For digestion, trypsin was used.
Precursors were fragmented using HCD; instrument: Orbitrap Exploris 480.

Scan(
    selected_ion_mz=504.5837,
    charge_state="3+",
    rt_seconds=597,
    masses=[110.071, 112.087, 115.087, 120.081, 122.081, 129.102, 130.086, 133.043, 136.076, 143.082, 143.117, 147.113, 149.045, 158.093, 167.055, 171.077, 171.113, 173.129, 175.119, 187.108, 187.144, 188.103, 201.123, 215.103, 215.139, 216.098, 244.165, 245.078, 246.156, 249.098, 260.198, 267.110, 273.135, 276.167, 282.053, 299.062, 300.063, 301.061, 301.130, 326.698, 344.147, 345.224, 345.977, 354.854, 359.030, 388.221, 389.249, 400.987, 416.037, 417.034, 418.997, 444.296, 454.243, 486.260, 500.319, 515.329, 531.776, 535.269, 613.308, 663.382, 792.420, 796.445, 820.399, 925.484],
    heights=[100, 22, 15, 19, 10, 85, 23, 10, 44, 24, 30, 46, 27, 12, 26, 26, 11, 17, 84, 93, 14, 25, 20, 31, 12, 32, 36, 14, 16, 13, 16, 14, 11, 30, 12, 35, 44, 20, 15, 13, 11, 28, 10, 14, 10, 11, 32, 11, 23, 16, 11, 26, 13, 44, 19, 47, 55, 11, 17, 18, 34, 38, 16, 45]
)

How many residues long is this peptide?
Peptide length = 14 residues.

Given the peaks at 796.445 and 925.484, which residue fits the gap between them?
The step is 129.039; glutamate (E) has residue mass 129.043 and matches it.

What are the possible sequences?
NTAYHESGHAVVAR (very high)

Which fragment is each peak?
175.119 -> y(1) +R, 246.156 -> y(2) +A, 345.224 -> y(3) +V, 444.296 -> y(4) +V, 515.329 -> y(5) +A, 326.698 -> y(6)++ +H, 796.445 -> y(8) +SG, 925.484 -> y(9) +E, 531.776 -> y(10)++ +H, 613.308 -> y(11)++ +Y, 216.098 -> b(2) +NT, 158.093 -> y(1)-NH3, 454.243 -> y(9)-H2O++, 188.103 -> a(2), 110.071 -> Imm-H, 112.087 -> Imm-R-NH3, 136.076 -> Imm-Y

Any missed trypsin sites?
Missed cleavages: none.